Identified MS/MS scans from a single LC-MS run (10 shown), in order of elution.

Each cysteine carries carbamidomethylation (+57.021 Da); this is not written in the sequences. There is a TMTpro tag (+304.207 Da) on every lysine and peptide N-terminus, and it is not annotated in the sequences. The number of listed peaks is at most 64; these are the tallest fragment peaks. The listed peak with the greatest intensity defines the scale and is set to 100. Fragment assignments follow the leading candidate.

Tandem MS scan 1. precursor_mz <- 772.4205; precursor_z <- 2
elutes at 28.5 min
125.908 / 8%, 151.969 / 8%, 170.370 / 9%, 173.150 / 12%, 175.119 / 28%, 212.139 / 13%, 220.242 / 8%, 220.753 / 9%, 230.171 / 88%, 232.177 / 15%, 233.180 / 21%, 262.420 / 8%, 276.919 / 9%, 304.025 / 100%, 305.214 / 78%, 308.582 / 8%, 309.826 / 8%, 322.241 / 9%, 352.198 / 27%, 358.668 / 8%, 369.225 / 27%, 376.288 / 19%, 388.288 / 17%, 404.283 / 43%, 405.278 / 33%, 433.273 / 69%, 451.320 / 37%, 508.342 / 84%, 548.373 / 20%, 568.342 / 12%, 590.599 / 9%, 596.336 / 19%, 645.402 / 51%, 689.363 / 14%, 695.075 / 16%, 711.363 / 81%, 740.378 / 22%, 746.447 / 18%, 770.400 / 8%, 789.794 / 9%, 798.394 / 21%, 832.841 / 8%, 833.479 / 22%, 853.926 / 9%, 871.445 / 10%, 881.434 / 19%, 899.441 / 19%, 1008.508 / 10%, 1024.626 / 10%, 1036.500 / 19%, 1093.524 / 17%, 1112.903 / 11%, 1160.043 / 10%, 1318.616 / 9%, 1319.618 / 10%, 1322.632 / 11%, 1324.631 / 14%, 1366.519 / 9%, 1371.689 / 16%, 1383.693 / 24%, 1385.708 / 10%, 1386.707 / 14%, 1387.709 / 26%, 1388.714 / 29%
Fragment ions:
y2 508.342
b3 711.363
tag ion 305.214
b1 433.273
y3 645.402
y1 451.320
a1 405.278
y5 833.479
b4 798.394
b6 1036.500
b5 899.441
b5-H2O 881.434
b2 596.336
y4 746.447
b7 1093.524
a2 568.342
a6 1008.508
a5 871.445
a4 770.400
Proposed peptides:
- QYDSTHGK, probability 99%
Error: -1.5 ppm | Share of listed intensity explained: 44% | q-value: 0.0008

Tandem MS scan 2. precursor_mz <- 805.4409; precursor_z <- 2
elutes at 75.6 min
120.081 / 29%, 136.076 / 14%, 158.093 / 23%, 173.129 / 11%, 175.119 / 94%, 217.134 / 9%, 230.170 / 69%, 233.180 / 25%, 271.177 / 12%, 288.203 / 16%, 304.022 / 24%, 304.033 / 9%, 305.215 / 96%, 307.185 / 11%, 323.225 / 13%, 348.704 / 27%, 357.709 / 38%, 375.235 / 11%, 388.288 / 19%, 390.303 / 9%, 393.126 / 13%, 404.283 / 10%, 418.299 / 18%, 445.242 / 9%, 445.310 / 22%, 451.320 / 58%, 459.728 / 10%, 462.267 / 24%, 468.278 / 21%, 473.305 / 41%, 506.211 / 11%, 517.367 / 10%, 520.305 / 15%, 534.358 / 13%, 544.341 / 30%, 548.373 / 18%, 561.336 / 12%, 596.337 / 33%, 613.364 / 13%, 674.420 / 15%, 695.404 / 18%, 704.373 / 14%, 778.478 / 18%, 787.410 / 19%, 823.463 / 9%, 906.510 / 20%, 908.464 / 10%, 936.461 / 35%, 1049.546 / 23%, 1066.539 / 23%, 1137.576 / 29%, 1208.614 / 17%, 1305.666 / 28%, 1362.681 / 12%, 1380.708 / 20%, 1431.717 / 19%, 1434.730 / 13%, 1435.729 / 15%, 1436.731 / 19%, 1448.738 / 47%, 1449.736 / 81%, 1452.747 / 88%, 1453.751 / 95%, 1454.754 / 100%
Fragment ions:
tag ion 305.215
y1 175.119
b2 473.305
b6 936.461
b3 544.341
y10 1137.576
y4 462.267
y9 1066.539
b7 1049.546
y1-NH3 158.093
a2 445.310
y8 906.510
b5-H2O 787.410
y11 1208.614
y2 288.203
y6 674.420
b4 704.373
internal CTM 393.126
y5 561.336
y2-NH3 271.177
y3 375.235
internal CTML 506.211
a6 908.464
y4-NH3 445.242
Proposed peptides:
- PAACTMLVSSLR, probability 99%
Error: +1.3 ppm | Share of listed intensity explained: 36% | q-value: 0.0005

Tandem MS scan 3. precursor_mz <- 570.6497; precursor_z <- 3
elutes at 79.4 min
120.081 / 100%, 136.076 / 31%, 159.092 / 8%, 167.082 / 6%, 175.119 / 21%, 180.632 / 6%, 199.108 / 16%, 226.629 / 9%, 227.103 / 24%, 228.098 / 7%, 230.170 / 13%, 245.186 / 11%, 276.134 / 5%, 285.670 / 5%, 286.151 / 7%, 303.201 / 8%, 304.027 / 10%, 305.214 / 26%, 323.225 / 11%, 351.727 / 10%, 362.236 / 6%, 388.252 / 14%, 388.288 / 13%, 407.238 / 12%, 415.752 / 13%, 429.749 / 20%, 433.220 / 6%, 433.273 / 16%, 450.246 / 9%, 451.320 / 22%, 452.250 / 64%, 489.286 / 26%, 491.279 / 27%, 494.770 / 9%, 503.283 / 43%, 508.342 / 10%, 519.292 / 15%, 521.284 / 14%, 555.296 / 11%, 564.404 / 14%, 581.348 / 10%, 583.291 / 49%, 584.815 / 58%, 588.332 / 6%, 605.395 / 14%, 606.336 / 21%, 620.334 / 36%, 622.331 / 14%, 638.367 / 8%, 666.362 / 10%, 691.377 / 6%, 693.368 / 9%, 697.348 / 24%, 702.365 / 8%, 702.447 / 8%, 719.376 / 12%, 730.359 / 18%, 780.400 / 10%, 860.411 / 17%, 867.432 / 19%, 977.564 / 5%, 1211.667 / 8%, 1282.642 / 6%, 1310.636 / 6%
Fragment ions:
imm(F) 120.081
b6++ 584.815
b5++ 503.283
b7++ 620.334
imm(Y) 136.076
tag ion 305.214
b4++ 429.749
y2 245.186
b2-NH3 581.348
b5-NH3++ 494.770
Proposed peptides:
- RHPYFYAPELL, probability 98%
Error: +0.6 ppm | Share of listed intensity explained: 32% | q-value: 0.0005

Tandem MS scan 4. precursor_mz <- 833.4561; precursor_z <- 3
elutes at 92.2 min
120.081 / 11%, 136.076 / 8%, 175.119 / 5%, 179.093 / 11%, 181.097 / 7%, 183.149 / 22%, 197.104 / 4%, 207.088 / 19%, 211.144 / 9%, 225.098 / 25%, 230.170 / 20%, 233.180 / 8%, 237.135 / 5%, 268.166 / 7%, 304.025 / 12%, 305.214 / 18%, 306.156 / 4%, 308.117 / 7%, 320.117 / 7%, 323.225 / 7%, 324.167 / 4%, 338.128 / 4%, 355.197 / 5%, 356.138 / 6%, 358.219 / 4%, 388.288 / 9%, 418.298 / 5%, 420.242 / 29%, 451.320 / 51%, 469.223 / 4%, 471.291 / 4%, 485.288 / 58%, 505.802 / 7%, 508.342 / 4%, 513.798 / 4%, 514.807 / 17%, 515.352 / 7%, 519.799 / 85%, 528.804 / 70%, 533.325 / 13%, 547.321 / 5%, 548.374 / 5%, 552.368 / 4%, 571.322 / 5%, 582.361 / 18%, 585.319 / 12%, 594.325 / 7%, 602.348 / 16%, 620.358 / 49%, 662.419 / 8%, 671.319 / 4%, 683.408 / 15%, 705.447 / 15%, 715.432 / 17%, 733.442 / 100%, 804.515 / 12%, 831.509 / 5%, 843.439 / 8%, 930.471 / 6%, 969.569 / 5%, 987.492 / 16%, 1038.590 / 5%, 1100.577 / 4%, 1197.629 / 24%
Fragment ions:
b4 733.442
b7-H2O++ 519.799
b7++ 528.804
b6++ 485.288
y1 451.320
b3 620.358
b1 420.242
internal HS 225.098
y8 1197.629
internal IP-CO 183.149
internal HS-H2O 207.088
y2 582.361
tag ion 305.214
b4-H2O 715.432
b3-H2O 602.348
y6 987.492
a4 705.447
y3 683.408
b2 533.325
b8-H2O++ 585.319
internal IP 211.144
y4 843.439
internal PLG 268.166
b8++ 594.325
internal HSM 356.138
y5 930.471
b6 969.569
internal VH 237.135
b7-H2O 1038.590
internal PLGS 355.197
internal HSM-H2O 338.128
internal VHS 324.167
y7 1100.577
internal HSMI 469.223
internal HS-CO 197.104
internal VHS-H2O 306.156
Proposed peptides:
- DISLVHSMIPLGSCTMK via the M+1 peak, probability 99%
Share of listed intensity explained: 78% | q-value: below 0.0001

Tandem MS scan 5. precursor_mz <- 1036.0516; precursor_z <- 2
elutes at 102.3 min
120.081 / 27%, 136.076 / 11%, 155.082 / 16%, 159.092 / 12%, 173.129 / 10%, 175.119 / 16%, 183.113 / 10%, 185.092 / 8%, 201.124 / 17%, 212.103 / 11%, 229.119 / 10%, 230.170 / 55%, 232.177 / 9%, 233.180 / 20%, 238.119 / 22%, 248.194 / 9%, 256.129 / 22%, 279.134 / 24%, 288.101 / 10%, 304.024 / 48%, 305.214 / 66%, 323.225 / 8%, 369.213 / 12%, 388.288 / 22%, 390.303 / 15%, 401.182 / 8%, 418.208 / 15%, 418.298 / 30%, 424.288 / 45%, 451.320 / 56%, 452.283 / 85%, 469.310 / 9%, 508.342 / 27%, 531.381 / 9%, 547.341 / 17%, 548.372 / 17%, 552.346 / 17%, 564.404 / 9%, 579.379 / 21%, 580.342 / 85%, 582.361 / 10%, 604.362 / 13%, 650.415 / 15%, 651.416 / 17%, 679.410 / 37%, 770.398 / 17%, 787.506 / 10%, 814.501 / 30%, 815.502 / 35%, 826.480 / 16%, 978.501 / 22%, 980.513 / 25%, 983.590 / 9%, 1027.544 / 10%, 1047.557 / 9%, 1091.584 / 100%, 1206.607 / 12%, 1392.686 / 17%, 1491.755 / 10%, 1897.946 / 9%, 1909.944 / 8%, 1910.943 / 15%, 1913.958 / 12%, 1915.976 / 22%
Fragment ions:
y10 1091.584
b1 452.283
b2 580.342
tag ion 305.214
a1 424.288
b3 679.410
imm(F) 120.081
b5 980.513
y2 279.134
y9 978.501
a3 651.416
a2 552.346
internal SI 201.124
y12 1392.686
y3-NH3 418.208
y11 1206.607
imm(W) 159.092
imm(Y) 136.076
p-NH3++ 1027.544
internal DL 229.119
internal SI-H2O 183.113
y13 1491.755
internal SI-CO 173.129
internal VWD 401.182
Proposed peptides:
- FQVWDLGGQTSIRPY, probability 99%
Error: +1.3 ppm | Share of listed intensity explained: 49% | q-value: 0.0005

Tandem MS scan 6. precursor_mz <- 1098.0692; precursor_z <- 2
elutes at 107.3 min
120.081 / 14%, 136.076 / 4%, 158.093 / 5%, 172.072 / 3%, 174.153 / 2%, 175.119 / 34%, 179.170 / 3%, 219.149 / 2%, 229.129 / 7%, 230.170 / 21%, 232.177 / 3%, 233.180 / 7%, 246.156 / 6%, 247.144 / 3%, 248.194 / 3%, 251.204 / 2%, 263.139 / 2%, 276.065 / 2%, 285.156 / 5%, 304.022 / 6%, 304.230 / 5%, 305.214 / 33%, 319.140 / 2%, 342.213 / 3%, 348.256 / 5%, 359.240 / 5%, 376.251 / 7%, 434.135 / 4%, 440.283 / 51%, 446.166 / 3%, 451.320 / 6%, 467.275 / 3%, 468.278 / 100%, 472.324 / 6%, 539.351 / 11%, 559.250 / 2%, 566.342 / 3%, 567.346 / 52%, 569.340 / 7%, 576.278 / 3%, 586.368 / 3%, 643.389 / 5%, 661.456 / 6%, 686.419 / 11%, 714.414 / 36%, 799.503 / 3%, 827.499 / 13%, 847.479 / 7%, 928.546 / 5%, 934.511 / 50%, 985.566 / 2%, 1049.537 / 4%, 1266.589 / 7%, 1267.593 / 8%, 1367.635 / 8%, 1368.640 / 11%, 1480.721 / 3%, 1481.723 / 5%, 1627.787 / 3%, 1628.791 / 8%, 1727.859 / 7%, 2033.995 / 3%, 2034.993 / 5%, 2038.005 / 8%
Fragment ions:
b1 468.278
b2 567.346
a1 440.283
y9 934.511
b3 714.414
y1 175.119
tag ion 305.214
imm(F) 120.081
b4 827.499
a3 686.419
a2 539.351
y13 M+1 1368.640
y15 M+1 1628.791
y13 1367.635
y12 M+1 1267.593
y2-NH3 229.129
y8 847.479
y5-NH3 569.340
y12 1266.589
y2 246.156
y4 472.324
y6 643.389
y1-NH3 158.093
internal GNL 285.156
y3 359.240
b5 928.546
y14 M+1 1481.723
imm(Y) 136.076
y10 1049.537
internal TGCD 434.135
y14 1480.721
y3-NH3 342.213
y15 1627.787
internal GN 172.072
a4 799.503
y5 586.368
internal VF 247.144
internal CD 276.065
b6 985.566
internal FGN 319.140
internal VF-CO 219.149
Proposed peptides:
- YVFITGCDSGFGNLLAR via the M+1 peak, probability 99%
Share of listed intensity explained: 83% | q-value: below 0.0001

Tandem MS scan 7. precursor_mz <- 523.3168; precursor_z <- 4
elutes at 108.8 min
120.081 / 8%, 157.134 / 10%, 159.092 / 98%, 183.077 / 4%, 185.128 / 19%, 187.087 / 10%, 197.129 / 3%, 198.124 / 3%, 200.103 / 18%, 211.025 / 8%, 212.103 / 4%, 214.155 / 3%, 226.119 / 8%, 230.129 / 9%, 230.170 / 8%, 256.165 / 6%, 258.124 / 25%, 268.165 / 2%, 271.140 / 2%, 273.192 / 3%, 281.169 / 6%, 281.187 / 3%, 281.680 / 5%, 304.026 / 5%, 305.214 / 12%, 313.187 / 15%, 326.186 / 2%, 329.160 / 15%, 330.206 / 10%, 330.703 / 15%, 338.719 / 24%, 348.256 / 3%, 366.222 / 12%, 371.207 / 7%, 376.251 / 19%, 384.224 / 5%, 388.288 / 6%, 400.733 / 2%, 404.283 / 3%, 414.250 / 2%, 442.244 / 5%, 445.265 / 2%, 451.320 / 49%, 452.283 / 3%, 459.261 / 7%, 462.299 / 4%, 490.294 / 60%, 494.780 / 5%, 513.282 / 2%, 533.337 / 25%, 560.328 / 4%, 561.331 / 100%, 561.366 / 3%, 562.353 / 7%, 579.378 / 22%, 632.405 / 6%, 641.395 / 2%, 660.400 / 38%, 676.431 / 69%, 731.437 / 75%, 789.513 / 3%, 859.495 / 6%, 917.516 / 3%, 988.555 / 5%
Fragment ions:
b3 561.331
imm(W) 159.092
b5 731.437
y3 676.431
b2 490.294
y1 451.320
b4 660.400
internal AW 258.124
a3 533.337
y3++ 338.719
y2 579.378
b1 376.251
internal AL 185.128
internal AQ 200.103
internal LAQ 313.187
internal AWA 329.160
tag ion 305.214
internal AL-CO 157.134
y3-NH3++ 330.206
internal AW-CO 230.129
internal PQ 226.119
y2-NH3 562.353
internal WAL 371.207
a4 632.405
internal ALA 256.165
internal AWAL 442.244
internal ALAQ 384.224
b7 988.555
y2-NH3++ 281.680
a2 462.299
y4 789.513
a1 348.256
internal PQ-CO 198.124
y2-H2O 561.366
b6 917.516
Proposed peptides:
- ANAVAWALAQIPQK via the M+1 peak, probability 99%
Share of listed intensity explained: 85% | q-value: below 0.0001

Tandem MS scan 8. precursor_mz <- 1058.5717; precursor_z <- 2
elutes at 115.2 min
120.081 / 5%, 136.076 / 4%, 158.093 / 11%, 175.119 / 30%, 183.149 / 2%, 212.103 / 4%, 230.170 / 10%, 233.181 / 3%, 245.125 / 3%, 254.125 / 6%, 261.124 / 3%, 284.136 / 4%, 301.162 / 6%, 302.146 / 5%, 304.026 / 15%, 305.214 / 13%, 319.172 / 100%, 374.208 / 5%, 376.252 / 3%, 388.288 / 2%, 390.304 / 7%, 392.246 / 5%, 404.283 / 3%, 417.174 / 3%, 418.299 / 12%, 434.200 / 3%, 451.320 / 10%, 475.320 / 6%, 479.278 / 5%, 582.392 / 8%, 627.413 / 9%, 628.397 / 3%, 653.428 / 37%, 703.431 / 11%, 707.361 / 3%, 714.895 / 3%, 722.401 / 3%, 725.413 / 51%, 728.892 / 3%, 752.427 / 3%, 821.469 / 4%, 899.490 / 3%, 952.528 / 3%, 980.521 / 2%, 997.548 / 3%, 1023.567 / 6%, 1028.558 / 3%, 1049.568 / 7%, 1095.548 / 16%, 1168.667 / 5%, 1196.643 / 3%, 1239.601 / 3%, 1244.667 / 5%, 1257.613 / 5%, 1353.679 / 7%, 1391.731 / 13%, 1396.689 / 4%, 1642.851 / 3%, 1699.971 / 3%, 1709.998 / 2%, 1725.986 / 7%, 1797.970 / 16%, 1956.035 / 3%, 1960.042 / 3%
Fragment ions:
y3 319.172
b4 725.413
y1 175.119
b13 1797.970
y12 1391.731
tag ion 305.214
b1 418.299
y1-NH3 158.093
a1 390.304
p-H2O++ 1049.568
y3-H2O 301.162
b2 475.320
y3-NH3 302.146
imm(F) 120.081
internal LPY 374.208
y11 1244.667
imm(Y) 136.076
internal PN 212.103
internal PY 261.124
y4-NH3 417.174
y4 434.200
y2-NH3 245.125
Proposed peptides:
- LGLDFPNLPYLIDGSR plus a sodium ion in place of a proton (+21.982 Da), site not determined, probability 90%

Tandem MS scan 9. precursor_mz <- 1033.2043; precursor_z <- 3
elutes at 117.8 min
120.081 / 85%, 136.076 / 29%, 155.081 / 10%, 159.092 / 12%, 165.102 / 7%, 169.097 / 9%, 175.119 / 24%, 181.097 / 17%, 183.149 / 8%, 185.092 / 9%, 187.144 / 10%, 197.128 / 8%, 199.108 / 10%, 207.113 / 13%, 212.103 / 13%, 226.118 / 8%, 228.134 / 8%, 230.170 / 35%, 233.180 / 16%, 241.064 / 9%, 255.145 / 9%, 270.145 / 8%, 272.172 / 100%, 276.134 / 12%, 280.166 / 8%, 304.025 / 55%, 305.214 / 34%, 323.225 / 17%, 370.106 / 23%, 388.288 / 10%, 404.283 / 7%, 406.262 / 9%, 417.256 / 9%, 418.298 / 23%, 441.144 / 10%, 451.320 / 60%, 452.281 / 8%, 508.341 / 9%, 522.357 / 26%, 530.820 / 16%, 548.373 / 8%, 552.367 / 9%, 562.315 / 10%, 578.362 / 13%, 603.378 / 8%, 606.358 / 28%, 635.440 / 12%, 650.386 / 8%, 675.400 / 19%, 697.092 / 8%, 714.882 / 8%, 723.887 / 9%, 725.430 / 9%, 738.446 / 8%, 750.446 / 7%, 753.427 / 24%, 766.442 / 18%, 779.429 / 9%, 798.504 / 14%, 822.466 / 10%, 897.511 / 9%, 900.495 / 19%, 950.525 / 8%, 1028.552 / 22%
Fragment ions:
imm(F) 120.081
y1 451.320
tag ion 305.214
imm(Y) 136.076
b3 606.358
y2 522.357
b4 753.427
b6 1028.552
b5 900.495
y4 798.504
a3 578.362
y3 635.440
a4 725.430
Proposed peptides:
- PGFFFQPTVFTDVEDHMYIAK, probability 90%
Error: -0.2 ppm | Share of listed intensity explained: 35% | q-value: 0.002

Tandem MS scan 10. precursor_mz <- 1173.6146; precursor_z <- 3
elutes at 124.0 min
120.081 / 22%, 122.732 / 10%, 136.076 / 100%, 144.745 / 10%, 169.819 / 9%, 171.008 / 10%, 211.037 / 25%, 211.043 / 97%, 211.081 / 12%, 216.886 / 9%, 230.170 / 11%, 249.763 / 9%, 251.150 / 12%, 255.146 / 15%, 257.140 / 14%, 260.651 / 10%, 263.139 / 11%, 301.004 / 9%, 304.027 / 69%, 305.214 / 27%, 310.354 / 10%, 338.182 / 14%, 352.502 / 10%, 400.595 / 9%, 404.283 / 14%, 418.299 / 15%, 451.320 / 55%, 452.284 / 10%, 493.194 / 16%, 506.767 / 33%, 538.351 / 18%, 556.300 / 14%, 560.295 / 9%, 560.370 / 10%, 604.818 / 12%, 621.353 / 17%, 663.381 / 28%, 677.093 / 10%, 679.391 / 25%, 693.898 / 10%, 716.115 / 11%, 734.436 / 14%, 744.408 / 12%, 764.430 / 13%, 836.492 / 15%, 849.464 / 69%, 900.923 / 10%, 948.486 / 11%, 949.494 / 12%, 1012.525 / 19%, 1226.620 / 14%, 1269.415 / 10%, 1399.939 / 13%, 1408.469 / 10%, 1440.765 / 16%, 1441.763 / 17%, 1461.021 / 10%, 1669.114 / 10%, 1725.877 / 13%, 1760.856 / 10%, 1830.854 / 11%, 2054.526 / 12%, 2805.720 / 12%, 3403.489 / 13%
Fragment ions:
imm(Y) 136.076
b5 849.464
tag ion 305.214
y5 679.391
imm(F) 120.081
b6 1012.525
b3 621.353
y13-CH4SO M+1 1441.763
y13-CH4SO 1440.765
internal DYVD 493.194
y2-NH3 255.146
b4 734.436
b8 1226.620
y8 M+1 949.494
y8 948.486
Proposed peptides:
- STQLDYVDLYIIHFPM[Oxidation]ALQPGDIFFPR via the M+2 peak, probability 90%
Share of listed intensity explained: 33% | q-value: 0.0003

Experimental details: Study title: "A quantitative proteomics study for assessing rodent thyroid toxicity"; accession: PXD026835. The sample was sourced from Rattus norvegicus. Experimental condition: strain: Wistar (RjHan:WI), male; material: liver; fraction: 1. Enzyme used for proteolysis: trypsin. Acquired on Q Exactive HF with HCD.